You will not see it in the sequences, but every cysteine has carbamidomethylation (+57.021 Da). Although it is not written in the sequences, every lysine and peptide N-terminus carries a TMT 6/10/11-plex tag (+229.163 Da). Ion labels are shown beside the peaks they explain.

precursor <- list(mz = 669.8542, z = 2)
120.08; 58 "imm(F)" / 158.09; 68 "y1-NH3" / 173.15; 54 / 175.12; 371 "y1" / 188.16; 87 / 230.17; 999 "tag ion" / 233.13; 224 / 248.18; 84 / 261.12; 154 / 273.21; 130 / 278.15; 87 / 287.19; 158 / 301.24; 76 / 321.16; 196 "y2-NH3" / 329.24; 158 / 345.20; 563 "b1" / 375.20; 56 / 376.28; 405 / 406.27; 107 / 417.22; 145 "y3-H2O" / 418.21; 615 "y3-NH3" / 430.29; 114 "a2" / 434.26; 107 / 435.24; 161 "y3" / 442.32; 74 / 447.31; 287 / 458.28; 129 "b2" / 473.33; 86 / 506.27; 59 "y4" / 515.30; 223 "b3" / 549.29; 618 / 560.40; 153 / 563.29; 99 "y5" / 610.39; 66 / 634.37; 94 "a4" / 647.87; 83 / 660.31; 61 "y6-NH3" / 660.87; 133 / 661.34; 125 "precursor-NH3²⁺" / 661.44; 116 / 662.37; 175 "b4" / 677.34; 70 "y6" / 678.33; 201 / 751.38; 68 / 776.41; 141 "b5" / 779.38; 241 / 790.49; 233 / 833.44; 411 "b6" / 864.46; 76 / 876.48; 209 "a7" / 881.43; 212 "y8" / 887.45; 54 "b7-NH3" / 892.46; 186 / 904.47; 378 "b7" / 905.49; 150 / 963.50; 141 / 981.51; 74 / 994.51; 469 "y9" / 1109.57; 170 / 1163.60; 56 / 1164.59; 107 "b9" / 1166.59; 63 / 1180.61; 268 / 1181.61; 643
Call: DLGFNGAPYR
Assignment confidence: 0.99
Other possibilities: none found
Mods: only the fixed ones; Chemical formula: C58[13C]4H92N15[15N]O17; Calculated mass: 1337.6931 Da; Precursor error: +0.6 ppm; Matched intensity: 51%; Bond coverage: 8 of 9; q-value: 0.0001; Measured neutral mass: 1337.694 Da

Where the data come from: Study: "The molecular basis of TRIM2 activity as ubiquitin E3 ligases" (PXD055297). Species in the dataset: Homo sapiens and Mus musculus. Sample details: method: TMT isobaric labelling, high pH reversed-phase fractionation, nanoLC-MS/MS DDA; fraction: fraction 11. Protease: trypsin. How were the ions fragmented? By HCD.